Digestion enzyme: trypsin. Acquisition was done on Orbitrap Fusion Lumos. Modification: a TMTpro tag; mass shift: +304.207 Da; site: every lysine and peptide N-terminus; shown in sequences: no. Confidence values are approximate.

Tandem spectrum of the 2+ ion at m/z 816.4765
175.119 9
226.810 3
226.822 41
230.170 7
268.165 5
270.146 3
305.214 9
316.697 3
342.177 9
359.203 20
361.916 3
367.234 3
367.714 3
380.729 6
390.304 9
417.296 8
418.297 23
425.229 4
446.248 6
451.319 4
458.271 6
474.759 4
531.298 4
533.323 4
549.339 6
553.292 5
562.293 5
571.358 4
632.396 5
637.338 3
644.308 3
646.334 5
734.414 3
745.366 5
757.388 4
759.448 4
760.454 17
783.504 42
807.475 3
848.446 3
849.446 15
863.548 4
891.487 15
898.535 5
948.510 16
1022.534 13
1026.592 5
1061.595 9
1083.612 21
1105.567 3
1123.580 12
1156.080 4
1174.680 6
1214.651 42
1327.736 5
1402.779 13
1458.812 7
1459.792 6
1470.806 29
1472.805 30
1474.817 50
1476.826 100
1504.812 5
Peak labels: {"y1": 175.119, "y3": 359.203, "y4": 458.271, "y5": 571.358, "y7": 783.504, "y8": 898.535, "y10": 1026.592, "y11": 1083.612, "y12": 1214.651, "b1": 418.297, "b2": 549.339, "b5": 734.414, "b6": 849.446, "b7": 948.510, "b8": 1061.595, "b9": 1174.680, "y3-17": 342.177, "a1": 390.304, "precursor-18^2": 807.475, "cleaved tag": 305.214}
Matches:
  IMGGADVILVPSR, probability 99%
Modifications: only the fixed ones; Molecular formula: C66[13C]7H127N17[15N]2O20S; Precursor mass error: -1.0 ppm; Share of listed intensity explained: 36%